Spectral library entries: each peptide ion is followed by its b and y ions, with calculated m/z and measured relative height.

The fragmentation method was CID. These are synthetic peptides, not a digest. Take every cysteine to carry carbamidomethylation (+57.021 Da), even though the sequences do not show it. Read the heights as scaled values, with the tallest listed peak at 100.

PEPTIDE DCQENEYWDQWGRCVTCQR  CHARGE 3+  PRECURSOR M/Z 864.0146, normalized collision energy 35
276.065	10	b2
303.178	1	y2
332.166	1	y5^2
404.123	8	b3
412.181	2	y6^2
463.208	6	y3
490.232	8	y7^2
518.742	38	y8^2
533.166	13	b4
564.256	22	y4
611.782	30	y9^2
647.209	9	b5
663.324	4	y5
675.811	33	y10^2
733.325	58	y11^2
776.252	26	b6
823.355	21	y6
826.364	100	y12^2
884.344	4	b13^2
939.315	10	b7
979.456	1	y7
1036.478	4	y8
1064.418	6	b16^2
1125.394	7	b8
1208.462	1	b18^2
1222.557	4	y9
1240.421	2	b9
1350.615	2	y10
1368.480	3	b10
1465.642	2	y11
1554.559	4	b11

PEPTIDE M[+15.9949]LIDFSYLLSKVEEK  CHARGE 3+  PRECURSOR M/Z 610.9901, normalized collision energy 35
261.127	12	b2
276.155	3	y2
360.200	1	y6^2
374.211	13	b3
405.198	1	y3
416.742	2	y7^2
473.284	2	y8^2
489.238	2	b4
504.266	3	y4
554.816	5	y9^2
598.332	13	y10^2
632.361	2	y5
636.306	1	b5
671.866	16	y11^2
713.886	1	b12^2
719.393	5	y6
723.338	1	b6
729.380	52	y12^2
778.407	2	b13^2
785.922	100	y13^2
832.477	4	y7
842.464	8	y14^2
842.929	8	b14^2
886.401	2	b7
945.562	1	y8
999.486	1	b8
1108.625	1	y9
1112.570	1	b9
1195.657	1	y10
1199.602	1	b10
1327.697	1	b11

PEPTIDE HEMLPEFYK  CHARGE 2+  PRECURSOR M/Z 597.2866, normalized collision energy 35
267.109	34	b2
304.647	1	b5^2
310.176	10	y2
342.174	1	y5^2
369.168	1	b6^2
398.149	9	b3
442.702	1	b7^2
457.245	20	y3
464.236	1	y7^2
511.233	24	b4
524.234	1	b8^2
528.757	1	y8^2
586.287	2	y4
608.286	1	b5
683.340	46	y5
737.329	21	b6
796.424	26	y6
884.397	25	b7
927.464	100	y7
1047.460	20	b8
1056.507	53	y8

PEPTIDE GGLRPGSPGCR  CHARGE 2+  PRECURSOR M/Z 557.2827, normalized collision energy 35
175.119	5	y1
228.134	4	b3
241.148	1	b5^2
288.632	1	y5^2
313.174	1	b7^2
335.150	1	y2
361.701	1	b8^2
365.669	4	y7^2
384.235	33	b4
390.212	1	b9^2
392.171	1	y3
443.719	2	y8^2
470.227	2	b10^2
481.288	2	b5
489.224	13	y4
500.261	3	y9^2
528.772	1	y10^2
538.310	4	b6
576.256	3	y5
625.342	21	b7
633.277	4	y6
722.394	1	b8
730.330	100	y7
779.416	7	b9
886.431	1	y8
939.447	10	b10
999.515	1	y9

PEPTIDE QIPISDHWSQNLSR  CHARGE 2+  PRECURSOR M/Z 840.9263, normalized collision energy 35
242.150	1	b2
262.151	1	y2
339.203	1	b3
375.235	1	y3
396.206	1	b7^2
445.728	1	y7^2
452.287	1	b4
489.246	2	b8^2
489.278	2	y4
514.257	3	y8^2
539.319	1	b5
571.771	1	y9^2
615.286	5	y10^2
617.337	2	y5
653.812	1	b11^2
654.346	1	b6
671.829	1	y11^2
704.369	7	y6
710.354	1	b12^2
720.355	100	y12^2
776.897	4	y13^2
791.405	2	b7
890.448	7	y7
977.484	2	b8
1027.507	10	y8
1064.516	1	b9
1142.534	3	y9
1192.575	1	b10
1229.566	5	y10
1306.617	1	b11
1342.650	1	y11
1419.702	1	b12
1439.703	12	y12
1506.734	1	b13

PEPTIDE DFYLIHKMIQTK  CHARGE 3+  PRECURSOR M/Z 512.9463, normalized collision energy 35
147.113	1	y1
245.155	3	y4^2
248.160	3	y2
263.103	52	b2
310.675	4	y5^2
374.723	20	y6^2
376.219	4	y3
395.200	1	b6^2
426.166	37	b3
443.252	46	y7^2
459.248	3	b7^2
489.303	18	y4
499.794	86	y8^2
524.768	8	b8^2
539.250	11	b4
556.336	100	y9^2
581.310	3	b9^2
620.344	28	y5
645.339	1	b10^2
652.334	3	b5
695.863	4	b11^2
711.402	10	y11^2
748.439	9	y6
789.393	7	b6
885.497	6	y7
917.488	2	b7
998.582	2	y8
1048.528	1	b8
1111.666	1	y9
1161.613	1	b9

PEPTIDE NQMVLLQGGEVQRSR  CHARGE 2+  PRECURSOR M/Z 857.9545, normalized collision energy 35
243.109	12	b2
262.151	13	y2
374.149	100	b3
416.225	1	y7^2
418.252	8	y3
444.736	9	y8^2
473.218	65	b4
508.765	11	y9^2
546.311	10	y4
565.307	11	y10^2
586.302	47	b5
621.849	22	y11^2
645.379	89	y5
671.383	31	y12^2
699.386	33	b6
727.383	9	b13^2
736.904	54	y13^2
774.422	8	y6
800.933	32	y14^2
827.444	33	b7
831.443	34	y7
884.466	7	b8
888.465	44	y8
941.487	5	b9
1016.523	27	y9
1070.530	26	b10
1129.607	26	y10
1169.598	8	b11
1242.691	27	y11
1341.760	10	y12
1453.758	18	b13
1472.800	4	y13
1540.790	25	b14
1600.859	1	y14

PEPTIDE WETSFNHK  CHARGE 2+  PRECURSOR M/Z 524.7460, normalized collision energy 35
284.172	2	y2
316.129	30	b2
367.185	4	y6^2
398.215	4	y3
417.177	7	b3
431.706	1	y7^2
504.209	1	b4
545.283	4	y4
632.315	14	y5
651.277	1	b5
733.363	100	y6
765.320	1	b6
862.405	10	y7
902.379	4	b7

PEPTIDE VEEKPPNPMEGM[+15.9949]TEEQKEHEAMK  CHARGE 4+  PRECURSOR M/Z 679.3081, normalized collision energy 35
205.769	1	y5^3
229.118	8	b2
243.632	1	b4^2
278.153	1	y2
291.481	1	y7^3
308.150	1	y5^2
334.168	1	y8^3
340.684	1	b6^2
358.161	3	b3
372.671	1	y6^2
377.182	1	y9^3
397.706	2	b7^2
420.196	1	y10^3
446.232	8	b8^2
478.233	1	y4
486.256	2	b4
511.752	2	b9^2
564.912	3	y14^3
565.269	3	y9^2
576.274	3	b10^2
583.309	1	b5
604.784	1	b11^2
608.592	2	y15^3
615.292	6	y5
629.790	3	y10^2
640.943	39	y16^3
657.633	2	b17^3
678.302	1	b12^2
700.647	1	b18^3
711.308	2	y18^3
728.826	1	b13^2
743.659	24	y19^3
744.334	2	y6
753.832	5	y12^2
782.343	21	y13^2
786.357	12	y20^3
789.347	1	b20^3
793.347	1	b14^2
794.404	15	b7
829.371	100	y21^3
846.864	35	y14^2
872.386	28	y22^3
872.429	28	y7
891.457	1	b8
912.384	5	y15^2
960.910	17	y16^2
1000.488	1	y8
1017.932	1	y17^2
1022.498	1	b9
1050.467	1	b18^2
1066.458	1	y18^2
1114.985	14	y19^2
1118.996	1	b19^2
1151.540	1	b10
1183.517	1	b20^2
1208.562	1	b11

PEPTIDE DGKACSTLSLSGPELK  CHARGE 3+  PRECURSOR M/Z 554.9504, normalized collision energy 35
173.056	1	b2
195.123	1	y3^2
260.197	4	y2
272.160	1	y5^2
301.151	4	b3
310.129	1	b6^2
315.676	1	y6^2
360.653	1	b7^2
372.188	6	b4
372.219	6	y7^2
389.239	1	y3
415.735	9	y8^2
417.195	14	b8^2
460.711	10	b9^2
472.277	7	y9^2
486.292	14	y4
517.253	25	b10^2
522.800	2	y10^2
532.218	4	b5
543.314	100	y5
589.280	10	b12^2
619.250	2	b6
630.346	72	y6
637.806	1	b13^2
646.332	1	y12^2
702.327	10	b14^2
720.298	7	b7
743.430	12	y7
745.898	3	y14^2
758.869	14	b15^2
774.409	2	y15^2
830.462	18	y8
833.382	8	b8
920.414	6	b9
943.546	2	y9
1033.498	1	b10
1044.594	1	y10
1120.530	1	b11
1131.626	1	y11

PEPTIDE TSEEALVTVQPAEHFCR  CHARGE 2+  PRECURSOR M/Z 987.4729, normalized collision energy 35
318.130	1	b3
335.150	2	y2
447.172	2	b4
482.218	8	y3
518.209	4	b5
522.738	1	y8^2
572.272	2	y9^2
619.277	17	y4
622.796	2	y10^2
631.293	11	b6
672.330	3	y11^2
728.872	3	y12^2
730.362	16	b7
746.868	1	b14^2
748.320	6	y5
764.390	5	y13^2
819.357	4	y6
820.402	2	b15^2
828.912	4	y14^2
831.409	6	b8
893.433	3	y15^2
900.417	1	b16^2
916.409	100	y7
930.478	5	b9
936.949	1	y16^2
1044.468	60	y8
1058.536	4	b10
1143.536	25	y9
1155.589	1	b11
1226.626	2	b12
1244.584	81	y10
1343.652	26	y11
1355.669	1	b13
1456.737	6	y12
1492.728	4	b14
1527.774	2	y13
1639.796	2	b15
1656.816	1	y14
1785.859	1	y15
1799.827	1	b16

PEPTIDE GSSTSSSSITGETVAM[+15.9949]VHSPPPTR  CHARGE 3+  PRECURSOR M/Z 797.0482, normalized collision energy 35
276.167	2	y2
284.166	1	y5^2
333.140	3	b4
373.219	3	y3
396.212	7	y7^2
420.173	6	b5
470.272	5	y4
507.205	3	b6
519.263	13	y9^2
554.782	7	y10^2
567.325	20	y5
594.237	3	b7
604.316	9	y11^2
654.357	22	y6
681.269	7	b8
719.361	10	y13^2
747.872	72	y14^2
791.416	4	y7
798.396	2	y15^2
854.938	42	y16^2
868.394	1	b18^2
890.484	4	y8
895.400	9	b10
898.454	57	y17^2
911.910	5	b19^2
941.970	79	y18^2
952.422	5	b11
960.436	3	b20^2
985.486	100	y19^2
1029.002	94	y20^2
1037.520	2	y9
1057.489	1	b22^2
1079.526	24	y21^2
1081.464	9	b12
1108.013	3	b23^2
1108.557	5	y10
1166.558	3	y23^2
1182.512	1	b13
1207.625	3	y11
1281.580	1	b14
1308.673	1	y12
1352.618	1	b15

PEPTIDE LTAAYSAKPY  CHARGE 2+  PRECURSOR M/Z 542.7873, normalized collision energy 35
182.081	2	y1
215.139	16	b2
279.134	100	y2
283.153	1	y5^2
286.176	5	b3
357.213	22	b4
364.684	3	y6^2
400.203	1	y7^2
403.724	2	b8^2
407.229	27	y3
435.721	5	y8^2
452.250	6	b9^2
478.266	21	y4
486.245	3	y9^2
520.277	26	b5
565.298	58	y5
607.309	8	b6
678.346	31	b7
728.361	66	y6
799.398	22	y7
806.441	83	b8
870.436	55	y8
903.493	2	b9
971.483	4	y9